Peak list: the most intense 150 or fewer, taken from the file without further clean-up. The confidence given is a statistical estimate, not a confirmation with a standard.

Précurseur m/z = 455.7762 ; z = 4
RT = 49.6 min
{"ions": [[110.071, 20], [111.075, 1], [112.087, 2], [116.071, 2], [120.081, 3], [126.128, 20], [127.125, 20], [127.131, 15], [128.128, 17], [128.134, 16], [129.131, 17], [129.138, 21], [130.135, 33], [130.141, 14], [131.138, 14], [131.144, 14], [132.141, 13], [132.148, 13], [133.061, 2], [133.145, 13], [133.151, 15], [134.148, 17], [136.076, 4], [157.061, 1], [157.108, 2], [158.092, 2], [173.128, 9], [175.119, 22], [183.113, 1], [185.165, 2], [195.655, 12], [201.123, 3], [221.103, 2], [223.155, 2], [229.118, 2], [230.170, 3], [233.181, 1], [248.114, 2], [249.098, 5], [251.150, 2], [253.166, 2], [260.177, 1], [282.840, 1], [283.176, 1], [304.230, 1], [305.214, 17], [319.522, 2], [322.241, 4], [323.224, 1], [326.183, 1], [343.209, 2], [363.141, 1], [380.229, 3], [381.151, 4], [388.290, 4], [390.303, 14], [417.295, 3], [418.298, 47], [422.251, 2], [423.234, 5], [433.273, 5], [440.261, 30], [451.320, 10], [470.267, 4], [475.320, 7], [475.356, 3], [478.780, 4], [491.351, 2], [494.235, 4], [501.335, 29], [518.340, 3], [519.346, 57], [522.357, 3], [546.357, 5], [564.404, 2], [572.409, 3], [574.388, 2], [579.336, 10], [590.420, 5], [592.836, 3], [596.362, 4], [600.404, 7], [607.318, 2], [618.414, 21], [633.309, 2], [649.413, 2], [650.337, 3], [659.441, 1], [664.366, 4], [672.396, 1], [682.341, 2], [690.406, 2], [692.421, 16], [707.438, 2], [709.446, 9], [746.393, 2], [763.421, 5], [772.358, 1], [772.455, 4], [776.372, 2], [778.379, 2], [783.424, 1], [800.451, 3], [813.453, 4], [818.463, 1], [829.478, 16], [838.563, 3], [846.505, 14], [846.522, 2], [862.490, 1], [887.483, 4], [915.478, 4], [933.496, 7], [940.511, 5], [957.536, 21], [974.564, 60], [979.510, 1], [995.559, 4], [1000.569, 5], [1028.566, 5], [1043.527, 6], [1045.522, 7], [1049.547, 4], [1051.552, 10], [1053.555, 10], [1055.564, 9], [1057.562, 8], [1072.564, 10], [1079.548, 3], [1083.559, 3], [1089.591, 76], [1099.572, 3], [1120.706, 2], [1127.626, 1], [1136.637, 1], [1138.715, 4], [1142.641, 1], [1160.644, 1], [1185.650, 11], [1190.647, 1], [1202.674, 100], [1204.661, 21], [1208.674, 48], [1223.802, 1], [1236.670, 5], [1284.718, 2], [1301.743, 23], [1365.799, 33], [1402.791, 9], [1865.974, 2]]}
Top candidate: [+304.2071]-ITVLDQHLRPPAR [99%]
Molecular formula: C75[13C]7H139N23[15N]2O21; Calculated monoisotopic mass: 1819.0753 Da; Mass error: +0.2 ppm; Cleavages seen: 11 of 12; Neutral mass: 1819.076 Da; Stretches of unproven order: P11-A12
Interpreted peaks:
175.119  y1
343.209  y3
440.261  y4
596.362  y5
709.446  y6
846.505  y7
282.840  y7^3
974.564  y8
1089.591  y9
1202.674  y10
1301.743  y11
1402.791  y12
418.298  b1
519.346  b2
618.414  b3
846.522  b5
157.108  y1-18
158.092  y1-17
326.183  y3-17
422.251  y4-18
423.234  y4-17
579.336  y5-17
692.421  y6-17
829.478  y7-17
957.536  y8-17
1072.564  y9-17
1185.650  y10-17
592.836  y10-18^2
1284.718  y11-17
501.335  b2-18
600.404  b3-18
390.303  a1
491.351  a2
590.420  a3
173.128  internal TV-28
183.113  internal TV-18
201.123  internal TV
223.155  internal HL-28
229.118  internal LD
251.150  internal HL
381.151  internal DQH
494.235  internal LDQH
110.071  imm. H
112.087  imm. R-17
305.214  cleaved tag
126.128  reporter
127.125  reporter
127.131  reporter
128.128  reporter
128.134  reporter
129.131  reporter
129.138  reporter
130.135  reporter
130.141  reporter
131.138  reporter
131.144  reporter
132.141  reporter
132.148  reporter
133.145  reporter
133.151  reporter
134.148  reporter
111.075  imm. H 13C

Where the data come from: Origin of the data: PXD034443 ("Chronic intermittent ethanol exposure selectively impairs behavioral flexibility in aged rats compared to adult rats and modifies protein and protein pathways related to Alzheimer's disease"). The sample under study is from Rattus norvegicus. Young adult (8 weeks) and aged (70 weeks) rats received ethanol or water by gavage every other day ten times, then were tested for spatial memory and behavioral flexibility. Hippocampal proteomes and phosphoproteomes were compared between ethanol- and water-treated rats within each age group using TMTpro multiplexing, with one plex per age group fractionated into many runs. Experimental condition: material: hippocampus; time: young adult (8 weeks old at start); tmt mix: ethanol gavage and water gavage rats; fraction: 14. Digestion of the proteins employed trypsin. The mass spectrometer was Q Exactive HF.